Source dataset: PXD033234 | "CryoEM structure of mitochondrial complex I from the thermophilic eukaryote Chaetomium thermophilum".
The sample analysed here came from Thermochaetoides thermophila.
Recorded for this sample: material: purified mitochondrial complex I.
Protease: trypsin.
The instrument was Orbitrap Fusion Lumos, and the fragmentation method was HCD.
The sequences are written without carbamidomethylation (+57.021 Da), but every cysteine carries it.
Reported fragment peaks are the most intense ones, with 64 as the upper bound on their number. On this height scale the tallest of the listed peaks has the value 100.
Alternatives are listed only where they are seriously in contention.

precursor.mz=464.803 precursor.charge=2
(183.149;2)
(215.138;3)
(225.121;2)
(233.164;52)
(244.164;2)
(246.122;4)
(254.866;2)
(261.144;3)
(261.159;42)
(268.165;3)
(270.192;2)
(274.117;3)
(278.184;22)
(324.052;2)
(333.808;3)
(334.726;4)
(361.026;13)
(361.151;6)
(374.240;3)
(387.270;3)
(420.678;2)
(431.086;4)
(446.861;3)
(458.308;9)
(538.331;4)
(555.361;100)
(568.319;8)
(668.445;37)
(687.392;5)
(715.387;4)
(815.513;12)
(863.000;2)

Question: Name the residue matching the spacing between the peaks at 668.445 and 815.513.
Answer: Observed 147.068, residue mass 147.068, matched to phenylalanine (F).

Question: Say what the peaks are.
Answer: 387.270 -> y3 +VLR | 458.308 -> y4 +A | 555.361 -> y5 +P | 278.184 -> y5++ | 668.445 -> y6 +L | 334.726 -> y6++ | 815.513 -> y7 +F | 261.159 -> b2 +LF | 374.240 -> b3 +L | 270.192 -> y2-H2O | 538.331 -> y5-NH3 | 233.164 -> a2 | 268.165 -> internal PAV

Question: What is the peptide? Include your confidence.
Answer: LFLPAVLR
Probability correct: 99%
Lower-ranked matches: none found

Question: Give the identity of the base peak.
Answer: m/z 555.361 is identified as y5, representing the last 5 residues (PAVLR), charge 1+.

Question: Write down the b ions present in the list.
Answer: b2 and b3.

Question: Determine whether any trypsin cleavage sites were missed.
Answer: None present.

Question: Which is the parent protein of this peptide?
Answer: Uncharacterized protein (CTHT_0074630, G0SI61, Chaetomium thermophilum), residues 44 to 51.